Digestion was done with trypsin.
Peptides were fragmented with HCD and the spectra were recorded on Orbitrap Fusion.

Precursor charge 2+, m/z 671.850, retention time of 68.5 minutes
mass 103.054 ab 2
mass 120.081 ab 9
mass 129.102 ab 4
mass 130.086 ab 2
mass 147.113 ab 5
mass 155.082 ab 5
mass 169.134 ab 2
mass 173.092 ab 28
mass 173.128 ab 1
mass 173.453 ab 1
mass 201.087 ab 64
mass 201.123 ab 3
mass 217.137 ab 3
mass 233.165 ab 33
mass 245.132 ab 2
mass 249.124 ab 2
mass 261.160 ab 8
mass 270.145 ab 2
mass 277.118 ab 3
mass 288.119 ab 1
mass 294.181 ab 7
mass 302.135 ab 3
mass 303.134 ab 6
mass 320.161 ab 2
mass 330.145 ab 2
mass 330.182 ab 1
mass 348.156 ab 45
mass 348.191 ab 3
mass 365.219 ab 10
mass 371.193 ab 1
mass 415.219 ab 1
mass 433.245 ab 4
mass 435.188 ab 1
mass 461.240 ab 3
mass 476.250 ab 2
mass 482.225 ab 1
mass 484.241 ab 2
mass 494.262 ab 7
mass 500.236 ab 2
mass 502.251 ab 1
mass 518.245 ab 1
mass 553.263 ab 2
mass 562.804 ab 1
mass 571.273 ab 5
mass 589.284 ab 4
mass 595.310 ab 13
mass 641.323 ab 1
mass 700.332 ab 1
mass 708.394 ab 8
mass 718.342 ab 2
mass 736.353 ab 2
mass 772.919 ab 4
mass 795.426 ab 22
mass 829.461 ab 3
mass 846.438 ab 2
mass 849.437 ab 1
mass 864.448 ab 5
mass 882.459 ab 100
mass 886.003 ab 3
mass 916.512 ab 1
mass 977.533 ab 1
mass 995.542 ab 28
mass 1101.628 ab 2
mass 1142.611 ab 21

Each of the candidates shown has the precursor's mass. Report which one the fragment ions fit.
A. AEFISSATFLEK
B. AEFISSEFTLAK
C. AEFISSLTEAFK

Candidate C, AEFISSLTEAFK.

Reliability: 99%
Fragment annotation: Imm-F (120.08), y1-H2O (129.10), y1-NH3 (130.09), y1 (147.11), a2 (173.09), int IS-CO (173.13), b2 (201.09), int IS (201.12), int FI-CO (233.17), int EF-CO (249.12), int FI (261.16), int EF (277.12), y2 (294.18), int TEA (302.14), a3 (320.16), b3-H2O (330.15), b3 (348.16), y3-NH3 (348.19), y3 (365.22), int LTEA (415.22), a4 (433.25), b4 (461.24), y4-H2O (476.25), y4 (494.26), y10-H2O(2+) (562.80), y5 (595.31), y6 (708.39), y7 (795.43), b8 (849.44), y8-H2O (864.45), y8 (882.46), y9-H2O (977.53), y9 (995.54), y10 (1142.61)